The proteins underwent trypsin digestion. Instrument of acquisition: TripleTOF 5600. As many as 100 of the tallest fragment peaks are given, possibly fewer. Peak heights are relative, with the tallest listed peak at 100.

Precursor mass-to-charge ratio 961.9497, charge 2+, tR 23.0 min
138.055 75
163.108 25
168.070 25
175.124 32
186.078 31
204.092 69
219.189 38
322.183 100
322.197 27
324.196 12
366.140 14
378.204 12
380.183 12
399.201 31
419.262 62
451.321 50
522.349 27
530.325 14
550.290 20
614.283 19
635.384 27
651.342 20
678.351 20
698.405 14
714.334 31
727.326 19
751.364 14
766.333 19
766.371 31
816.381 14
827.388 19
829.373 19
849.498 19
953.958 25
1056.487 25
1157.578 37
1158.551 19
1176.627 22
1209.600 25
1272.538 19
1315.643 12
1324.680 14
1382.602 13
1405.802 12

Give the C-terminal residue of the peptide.
It is arginine (R).

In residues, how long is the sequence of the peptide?
13 amino acid residues.

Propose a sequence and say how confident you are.
(itraq8)-NMTDTTQLNYDFR - 99%

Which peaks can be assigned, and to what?
y2 at 322.183 | b1 at 419.262 | b2 at 550.290 | b3 at 651.342 | y5 at 714.334 | b4 at 766.371 | y9 at 1157.578 | b8 at 1209.600

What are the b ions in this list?
b1, b2, b3, b4 and b8.

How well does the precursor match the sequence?
m/z (calc) = 961.9646; error = -15.5 ppm.